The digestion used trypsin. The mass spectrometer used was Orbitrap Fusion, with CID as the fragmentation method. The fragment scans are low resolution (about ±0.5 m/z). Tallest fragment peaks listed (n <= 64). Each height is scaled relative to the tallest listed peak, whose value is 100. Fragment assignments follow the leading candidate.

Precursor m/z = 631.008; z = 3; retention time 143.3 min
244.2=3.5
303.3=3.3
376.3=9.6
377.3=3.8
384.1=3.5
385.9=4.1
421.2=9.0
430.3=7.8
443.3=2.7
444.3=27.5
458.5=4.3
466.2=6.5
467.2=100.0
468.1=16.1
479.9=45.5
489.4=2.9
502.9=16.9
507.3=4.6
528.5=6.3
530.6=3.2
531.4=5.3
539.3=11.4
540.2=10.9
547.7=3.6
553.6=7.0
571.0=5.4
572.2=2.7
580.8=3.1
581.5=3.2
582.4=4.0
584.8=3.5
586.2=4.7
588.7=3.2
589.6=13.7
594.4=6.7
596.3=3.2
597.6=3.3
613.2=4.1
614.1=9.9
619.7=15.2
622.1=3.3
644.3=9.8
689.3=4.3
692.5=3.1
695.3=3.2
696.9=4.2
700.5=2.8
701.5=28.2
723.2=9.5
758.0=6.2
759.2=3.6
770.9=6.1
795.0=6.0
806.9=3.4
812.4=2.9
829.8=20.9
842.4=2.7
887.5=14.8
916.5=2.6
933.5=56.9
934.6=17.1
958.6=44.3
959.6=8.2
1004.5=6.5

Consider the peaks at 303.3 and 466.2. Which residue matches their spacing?
The residue mass of tyrosine (Y) is 163.1, which matches the gap of 162.9.

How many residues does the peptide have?
A total of 14 residues.

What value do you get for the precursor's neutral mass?
By the relation M = (m/z − 1.00728) × 3, M is 1890.002 Da.

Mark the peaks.
y7++ = 467.2 | y7 = 933.5 | b7++ = 479.9 | b7 = 958.6 | b5 = 701.5 | b6++ = 444.3 | y7 isotope = 934.6 | y8++ = 502.9 | b6 = 887.5 | b4 = 644.3 | y5 = 723.2 | b7 isotope = 959.6 | y4 = 594.4 | y3 = 466.2 | y8 = 1004.5 | b3 = 531.4 | y2 = 303.3

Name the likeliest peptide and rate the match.
[+229.1629]-MGLLGWAPLEQYQR (confidence 0.99)